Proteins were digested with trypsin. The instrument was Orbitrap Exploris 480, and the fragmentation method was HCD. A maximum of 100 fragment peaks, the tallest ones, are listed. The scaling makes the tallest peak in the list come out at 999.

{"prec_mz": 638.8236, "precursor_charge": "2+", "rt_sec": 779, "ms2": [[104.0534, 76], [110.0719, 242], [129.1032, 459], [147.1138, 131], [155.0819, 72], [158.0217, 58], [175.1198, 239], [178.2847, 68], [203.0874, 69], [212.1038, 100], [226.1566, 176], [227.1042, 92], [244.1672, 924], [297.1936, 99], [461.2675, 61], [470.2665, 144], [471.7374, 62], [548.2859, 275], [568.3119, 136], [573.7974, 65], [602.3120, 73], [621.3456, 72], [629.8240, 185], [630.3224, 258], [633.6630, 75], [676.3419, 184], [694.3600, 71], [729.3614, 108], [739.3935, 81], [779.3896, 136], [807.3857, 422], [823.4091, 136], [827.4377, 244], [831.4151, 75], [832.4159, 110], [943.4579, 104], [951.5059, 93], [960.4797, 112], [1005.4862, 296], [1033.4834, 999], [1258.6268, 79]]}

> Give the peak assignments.
147.1138: y1 | 244.1672: y2 | 470.2665: y4 | 729.3614: y6 | 548.2859: b4 | 676.3419: b5 | 807.3857: b6 | 1033.4834: b8 | 129.1032: y1-H2O | 226.1566: y2-H2O | 779.3896: a6 | 1005.4862: a8 | 629.8240: prec-H2O 2+ | 227.1042: internal-PE | 104.0534: immonium M | 630.3224: prec-H2O 2+ 13C

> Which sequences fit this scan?
RIYDQMPEPK, near certain

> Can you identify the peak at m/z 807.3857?
The m/z 807.3857 peak is b6, meaning the first 6 residues (RIYDQM), charge 1+.

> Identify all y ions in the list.
y1, y2, y4 and y6.

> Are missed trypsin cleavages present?
Yes: after R1 (1 in all).

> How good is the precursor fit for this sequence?
The error is +3.5 ppm relative to the theoretical m/z of 638.8214.